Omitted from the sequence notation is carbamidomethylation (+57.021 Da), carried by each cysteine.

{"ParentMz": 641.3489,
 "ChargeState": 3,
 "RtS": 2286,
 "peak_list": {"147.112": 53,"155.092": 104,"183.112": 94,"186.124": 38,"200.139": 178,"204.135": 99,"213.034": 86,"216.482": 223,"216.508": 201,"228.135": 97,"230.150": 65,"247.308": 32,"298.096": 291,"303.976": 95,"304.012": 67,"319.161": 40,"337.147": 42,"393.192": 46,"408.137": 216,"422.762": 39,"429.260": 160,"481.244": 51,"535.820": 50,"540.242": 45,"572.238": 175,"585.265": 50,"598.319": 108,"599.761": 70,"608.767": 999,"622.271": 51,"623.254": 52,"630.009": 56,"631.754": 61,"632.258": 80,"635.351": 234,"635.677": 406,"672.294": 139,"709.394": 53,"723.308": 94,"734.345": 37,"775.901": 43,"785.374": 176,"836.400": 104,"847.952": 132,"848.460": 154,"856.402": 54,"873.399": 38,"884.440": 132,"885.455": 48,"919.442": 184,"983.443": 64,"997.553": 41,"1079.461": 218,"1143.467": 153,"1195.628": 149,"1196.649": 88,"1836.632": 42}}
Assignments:
y_1 147.112
a_2 200.139
b_2 228.135
y_3 319.161
y_7^2+ 393.192
b_5-NH3 481.244
y_5 585.265
y_11^2+ 598.319
prec-H2O^3+ 635.351
prec-NH3^3+ 635.677
y_6 672.294
b_7-H2O 709.394
y_7 785.374
y_16^2+ 847.952
y_16^2+ isotope 848.460
y_8 884.440
y_11 1195.628
Candidates:
#1 QVGNVTKPTIVISHEGDK	0.90
Calculated monoisotopic mass: 1921.0269 Da | Precursor mass error: -1.0 ppm | Bonds covered: 8 of 17 | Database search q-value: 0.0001 | From protein: Brain-type fatty acid-binding protein (fabp7a, Q9I8N9) | Location: 32-49 | Protein's organism: Danio rerio

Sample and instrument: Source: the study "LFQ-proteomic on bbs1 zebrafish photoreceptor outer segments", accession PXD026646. The sample was obtained from Danio rerio. Sample details: material: photoreceptor outer segments (retina); genotype: bbs1 knockout; time: adult, 5 months; extract: sucrose gradient enriched outer segments. The peptides result from digestion with trypsin. Recorded with HCD fragmentation (instrument: Q Exactive HF).